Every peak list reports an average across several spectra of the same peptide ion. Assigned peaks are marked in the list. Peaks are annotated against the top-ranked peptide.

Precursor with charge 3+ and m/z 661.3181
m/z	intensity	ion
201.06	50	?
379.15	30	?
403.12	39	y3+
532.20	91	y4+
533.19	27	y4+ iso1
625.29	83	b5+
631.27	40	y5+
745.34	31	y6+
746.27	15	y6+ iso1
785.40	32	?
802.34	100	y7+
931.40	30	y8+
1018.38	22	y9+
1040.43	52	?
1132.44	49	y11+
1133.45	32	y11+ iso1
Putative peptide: VM[Oxidation]IHQPQGGSEGNVEEVR, near certain
Modifications: oxidation on M2
Molecular formula: C81H132N26O30S
Share of listed intensity explained: 77%
Cleavages seen: 9 of 17
Residues the ladder does not order: V1-Q5, P6-Q7, E16-R18

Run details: The specimen is from Zea mays. Precursor fragmentation: HCD. Fragment masses are of low resolution, good to about 0.5 m/z.